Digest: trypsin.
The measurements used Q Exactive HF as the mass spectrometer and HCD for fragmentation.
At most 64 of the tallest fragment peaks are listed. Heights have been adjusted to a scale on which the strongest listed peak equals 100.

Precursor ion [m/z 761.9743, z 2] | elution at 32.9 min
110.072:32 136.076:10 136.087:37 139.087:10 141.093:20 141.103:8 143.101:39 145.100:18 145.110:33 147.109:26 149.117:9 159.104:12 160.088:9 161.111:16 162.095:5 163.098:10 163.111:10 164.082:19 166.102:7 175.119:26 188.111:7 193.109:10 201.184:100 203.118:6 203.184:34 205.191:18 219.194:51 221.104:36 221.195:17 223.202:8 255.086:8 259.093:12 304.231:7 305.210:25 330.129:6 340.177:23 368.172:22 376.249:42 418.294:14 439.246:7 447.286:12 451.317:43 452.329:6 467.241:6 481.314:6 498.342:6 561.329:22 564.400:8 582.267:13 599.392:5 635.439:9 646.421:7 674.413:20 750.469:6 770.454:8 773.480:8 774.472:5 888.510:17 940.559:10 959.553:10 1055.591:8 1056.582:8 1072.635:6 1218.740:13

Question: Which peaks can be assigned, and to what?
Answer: y1 (451.317) | y2 (564.400) | y3 (635.439) | y4 (750.469) | b1 (376.249) | b2 (447.286) | b3 (561.329) | b4 (674.413) | b5 (773.480) | b6 (888.510) | b7 (959.553) | b8 (1072.635) | b8-17 (1055.591) | a4 (646.421) | tag ion (305.210)

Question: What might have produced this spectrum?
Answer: (+304.21)-AANLVDALK(+304.21) [99%]

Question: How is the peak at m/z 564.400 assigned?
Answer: m/z 564.400 is identified as y2, representing the last 2 residues (LK), charge 1+.